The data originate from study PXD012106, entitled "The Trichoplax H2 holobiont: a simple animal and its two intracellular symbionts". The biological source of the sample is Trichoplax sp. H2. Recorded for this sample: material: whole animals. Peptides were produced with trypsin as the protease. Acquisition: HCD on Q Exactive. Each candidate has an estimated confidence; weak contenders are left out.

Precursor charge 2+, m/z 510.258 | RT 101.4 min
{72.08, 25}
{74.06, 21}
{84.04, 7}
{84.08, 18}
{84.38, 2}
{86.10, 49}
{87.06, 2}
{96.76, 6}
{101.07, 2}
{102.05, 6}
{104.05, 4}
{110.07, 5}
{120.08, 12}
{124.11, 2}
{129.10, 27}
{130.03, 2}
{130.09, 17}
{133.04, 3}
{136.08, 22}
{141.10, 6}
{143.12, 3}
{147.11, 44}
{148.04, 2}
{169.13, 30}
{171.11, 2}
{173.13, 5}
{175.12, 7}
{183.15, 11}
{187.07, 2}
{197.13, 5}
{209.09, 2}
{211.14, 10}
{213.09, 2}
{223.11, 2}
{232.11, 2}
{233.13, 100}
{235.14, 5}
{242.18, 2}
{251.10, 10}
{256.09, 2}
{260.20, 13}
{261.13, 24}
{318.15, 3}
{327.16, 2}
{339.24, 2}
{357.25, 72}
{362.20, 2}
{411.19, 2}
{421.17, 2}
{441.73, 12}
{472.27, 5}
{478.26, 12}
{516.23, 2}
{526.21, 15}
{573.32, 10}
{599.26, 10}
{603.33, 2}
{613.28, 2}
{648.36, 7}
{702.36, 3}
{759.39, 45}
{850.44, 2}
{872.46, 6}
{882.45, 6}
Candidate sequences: {"M[Oxidation]LGETDPLK": "almost certain"}
Mods: oxidation on M1 | Elemental formula: C43H74N10O16S | Calculated monoisotopic mass: 1018.5005 Da | Bond coverage: 8 of 8 | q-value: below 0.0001
Peak identities: imm(T) 74.06, imm(E-H2O) 84.04, imm(K-NH3) 84.08, imm(L/I) 86.10, imm(E) 102.05, imm(M) 104.05, y1-H2O 129.10, y1-NH3 130.09, int LG-CO 143.12, y1 147.11, int LG 171.11, int PL-CO 183.15, int GE 187.07, b2-CH4SO 197.13, int PL 211.14, int DP 213.09, a2 233.13, y2-H2O 242.18, y2 260.20, b2 261.13, b3 318.15, y3-H2O 339.24, y3 357.25, y4 472.27, precursor-CH4SO 2+ 478.26, y5 573.32, b6-CH4SO 599.26, y6 702.36, y7 759.39, y8 872.46